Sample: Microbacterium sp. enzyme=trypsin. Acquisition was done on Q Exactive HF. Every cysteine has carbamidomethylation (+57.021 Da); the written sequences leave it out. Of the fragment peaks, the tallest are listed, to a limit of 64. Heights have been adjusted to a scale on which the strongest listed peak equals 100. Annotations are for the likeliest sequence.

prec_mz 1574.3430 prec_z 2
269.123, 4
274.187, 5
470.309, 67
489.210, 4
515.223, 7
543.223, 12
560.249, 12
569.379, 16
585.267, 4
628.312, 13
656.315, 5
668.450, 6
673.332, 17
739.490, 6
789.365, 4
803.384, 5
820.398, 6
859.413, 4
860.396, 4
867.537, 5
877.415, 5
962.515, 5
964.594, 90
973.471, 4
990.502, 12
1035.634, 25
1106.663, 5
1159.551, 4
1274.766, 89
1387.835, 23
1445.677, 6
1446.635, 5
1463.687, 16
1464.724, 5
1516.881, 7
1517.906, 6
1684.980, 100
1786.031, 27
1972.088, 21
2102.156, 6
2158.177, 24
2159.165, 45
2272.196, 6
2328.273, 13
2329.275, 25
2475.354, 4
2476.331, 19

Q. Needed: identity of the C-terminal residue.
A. Arginine, symbol R.

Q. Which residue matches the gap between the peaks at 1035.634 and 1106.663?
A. The gap equals 71.029 and corresponds to alanine (A), which has a residue mass of 71.037.

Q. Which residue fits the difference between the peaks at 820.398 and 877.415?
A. The gap amounts to 57.017; the matching residue is glycine (G) at residue mass 57.021.

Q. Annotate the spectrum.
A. 269.123 [internal GPN]; 274.187 [y2]; 470.309 [y4]; 543.223 [b6-NH3]; 560.249 [b6]; 569.379 [y5]; 656.315 [b7-NH3]; 668.450 [y6]; 673.332 [b7]; 739.490 [y7]; 803.384 [b8-NH3]; 820.398 [b8]; 859.413 [b9-H2O]; 860.396 [b9-NH3]; 867.537 [y9]; 877.415 [b9]; 962.515 [a10]; 964.594 [y10]; 973.471 [b10-NH3]; 990.502 [b10]; 1035.634 [y11]; 1106.663 [y12]; 1159.551 [b12-NH3]; 1274.766 [y14]; 1387.835 [y15]; 1445.677 [b14-H2O]; 1463.687 [b14]; 1516.881 [y16]; 1684.980 [y18]; 1786.031 [y19]; 1972.088 [y20]; 2158.177 [y22]; 2159.165 [y22 isotope]; 2328.273 [y24]; 2329.275 [y24 isotope]; 2475.354 [y25]

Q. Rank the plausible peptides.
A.
1) AGGPNYLFGLGEWTPAELPAAAPGAAVVPVVR - 99%

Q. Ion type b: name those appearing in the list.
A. b6, b7, b8, b9, b10 and b14.

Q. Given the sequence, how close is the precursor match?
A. Using the theoretical m/z of 1574.3349, one obtains an error of +5.1 ppm.